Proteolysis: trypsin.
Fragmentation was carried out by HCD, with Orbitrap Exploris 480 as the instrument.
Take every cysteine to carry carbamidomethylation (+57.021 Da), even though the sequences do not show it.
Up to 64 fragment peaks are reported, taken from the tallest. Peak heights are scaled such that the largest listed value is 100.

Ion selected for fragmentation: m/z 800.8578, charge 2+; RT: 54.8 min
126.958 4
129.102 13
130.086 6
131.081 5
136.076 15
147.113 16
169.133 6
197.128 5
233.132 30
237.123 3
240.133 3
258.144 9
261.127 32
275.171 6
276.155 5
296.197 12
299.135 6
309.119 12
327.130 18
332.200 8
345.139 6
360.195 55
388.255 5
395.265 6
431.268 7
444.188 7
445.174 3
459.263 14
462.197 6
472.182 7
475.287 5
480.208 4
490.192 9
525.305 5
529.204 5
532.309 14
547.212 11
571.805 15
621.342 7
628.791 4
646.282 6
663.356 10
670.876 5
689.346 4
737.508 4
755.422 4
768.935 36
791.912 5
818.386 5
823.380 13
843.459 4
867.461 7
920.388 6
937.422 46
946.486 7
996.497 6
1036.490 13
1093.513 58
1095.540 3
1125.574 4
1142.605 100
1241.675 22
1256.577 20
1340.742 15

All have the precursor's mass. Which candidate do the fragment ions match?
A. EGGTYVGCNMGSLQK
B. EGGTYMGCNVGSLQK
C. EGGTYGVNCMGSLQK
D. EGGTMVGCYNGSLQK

C; EGGTYGVNCMGSLQK.

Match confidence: high, 99%
What each peak is:
y1	147.113
y2	275.171
y3	388.255
y4	475.287
y5	532.309
y6	663.356
y7	823.380
y8	937.422
y9	1036.490
y10	1093.513
y11	1256.577
y11++	628.791
b4	345.139
y1-H2O	129.102
y1-NH3	130.086
y2-NH3	258.144
y8-NH3	920.388
b4-H2O	327.130
b5-H2O	490.192
b6-H2O	547.212
b7-H2O	646.282
immonium Y	136.076
Another precursor seems to contribute: M(+15.99)IVVPVKEGENIEK/2 at m/z 800.93, with b2 261.127, y2 276.155, b3 360.195, b4 459.263, y6 689.346, y7 818.386, y8 946.486, y10 1142.605, y11 1241.675, y12 1340.742